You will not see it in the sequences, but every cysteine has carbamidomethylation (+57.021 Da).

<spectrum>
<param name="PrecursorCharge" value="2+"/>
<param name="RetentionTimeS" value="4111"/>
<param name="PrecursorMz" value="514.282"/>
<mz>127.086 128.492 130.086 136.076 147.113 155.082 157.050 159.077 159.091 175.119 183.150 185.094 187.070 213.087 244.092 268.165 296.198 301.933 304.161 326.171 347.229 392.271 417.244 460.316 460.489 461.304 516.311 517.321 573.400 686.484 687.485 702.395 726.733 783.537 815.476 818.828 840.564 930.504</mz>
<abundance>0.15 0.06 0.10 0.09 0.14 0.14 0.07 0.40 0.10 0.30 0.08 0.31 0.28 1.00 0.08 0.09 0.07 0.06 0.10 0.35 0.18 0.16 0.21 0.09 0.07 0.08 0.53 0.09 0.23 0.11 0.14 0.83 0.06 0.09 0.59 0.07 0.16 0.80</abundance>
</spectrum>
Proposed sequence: PDLWVLER, 99%
PTMs: none | Formula: C48H74N12O13 | Intensity explained: 61% | Backbone bonds with an ion: 7 of 7 | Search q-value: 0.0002 | Residues whose order the peaks leave open: none
Peak assignments:
- b2, 213.087
- y5, 702.395
- y7, 930.504
- y6, 815.476
- y4, 516.311
- b3, 326.171
- a2, 185.094
- y1, 175.119
- y3, 417.244
- y2, 304.161
- immonium W, 159.091

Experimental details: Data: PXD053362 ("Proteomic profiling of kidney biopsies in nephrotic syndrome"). In terms of species, the sample is from Homo sapiens. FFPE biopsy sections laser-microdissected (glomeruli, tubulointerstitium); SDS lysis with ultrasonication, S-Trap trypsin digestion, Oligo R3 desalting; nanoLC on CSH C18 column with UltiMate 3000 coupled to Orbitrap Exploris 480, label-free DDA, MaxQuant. The sample: material: laser-microdissected kidney biopsy tissue (FFPE); clinical group: idiopathic nephrotic syndrome. Protease used: trypsin. Recorded with HCD fragmentation (instrument: Orbitrap Exploris 480).